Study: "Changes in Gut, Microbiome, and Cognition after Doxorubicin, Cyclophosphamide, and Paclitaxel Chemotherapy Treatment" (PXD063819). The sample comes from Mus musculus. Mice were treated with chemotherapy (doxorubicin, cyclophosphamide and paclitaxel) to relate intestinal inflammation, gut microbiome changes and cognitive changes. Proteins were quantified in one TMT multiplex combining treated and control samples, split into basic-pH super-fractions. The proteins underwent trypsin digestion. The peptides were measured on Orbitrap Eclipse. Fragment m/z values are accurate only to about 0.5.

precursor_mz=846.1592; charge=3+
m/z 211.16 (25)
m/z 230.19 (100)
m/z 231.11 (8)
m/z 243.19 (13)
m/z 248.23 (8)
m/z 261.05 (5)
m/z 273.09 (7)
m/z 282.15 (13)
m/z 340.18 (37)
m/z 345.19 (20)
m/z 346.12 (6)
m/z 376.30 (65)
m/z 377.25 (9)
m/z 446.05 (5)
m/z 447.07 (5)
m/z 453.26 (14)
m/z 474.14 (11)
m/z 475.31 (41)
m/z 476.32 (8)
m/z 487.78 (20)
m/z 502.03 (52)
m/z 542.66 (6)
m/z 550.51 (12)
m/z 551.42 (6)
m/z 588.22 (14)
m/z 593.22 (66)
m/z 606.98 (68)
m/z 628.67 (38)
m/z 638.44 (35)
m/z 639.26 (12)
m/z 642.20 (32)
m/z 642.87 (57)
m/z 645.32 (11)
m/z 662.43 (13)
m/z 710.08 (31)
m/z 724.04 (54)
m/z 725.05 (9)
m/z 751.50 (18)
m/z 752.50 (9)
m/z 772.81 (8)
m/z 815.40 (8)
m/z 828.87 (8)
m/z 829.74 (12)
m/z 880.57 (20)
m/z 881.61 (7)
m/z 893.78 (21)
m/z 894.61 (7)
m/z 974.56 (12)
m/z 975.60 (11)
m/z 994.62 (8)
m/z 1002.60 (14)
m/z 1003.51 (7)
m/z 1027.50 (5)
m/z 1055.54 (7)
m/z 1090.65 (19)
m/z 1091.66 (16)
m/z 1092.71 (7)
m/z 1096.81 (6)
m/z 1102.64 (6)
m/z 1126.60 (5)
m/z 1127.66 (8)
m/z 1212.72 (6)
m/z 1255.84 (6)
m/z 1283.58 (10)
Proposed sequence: [TMT6plex]-DENGK[TMT6plex]PLAYPLEIYVK[TMT6plex]
Conf.: very strong
Mods: a TMT 6/10/11-plex tag on the N-terminus, a TMT 6/10/11-plex tag on K5 and a TMT 6/10/11-plex tag on K16 | Molecular formula: C110[13C]12H193N22[15N]3O32 | Calculated monoisotopic mass: 2535.4557 Da | Precursor mass error: +0.0 ppm | Bonds covered: 15 of 15 | Observed mass: 2535.456 Da | Order not fixed by the main ion series: none
Assigned peaks: 376.30 is y1, 475.31 is y2, 638.44 is y3, 751.50 is y4, 880.57 is y5, 1090.65 is y7, 1096.81 is y15²⁺, 345.19 is b1, 474.14 is b2, 588.22 is b3, 645.32 is b4, 1002.60 is b5, 502.03 is b5²⁺, 550.51 is b6²⁺, 1212.72 is b7, 606.98 is b7²⁺, 642.87 is b8²⁺, 724.04 is b9²⁺, 772.81 is b10²⁺, 828.87 is b11²⁺, 893.78 is b12²⁺, 974.56 is a5, 377.25 is y1 iso1, 476.32 is y2 iso1, 639.26 is y3 iso1, 752.50 is y4 iso1, 881.61 is y5 iso1, 1003.51 is b5 iso1, 1091.66 is y7 iso1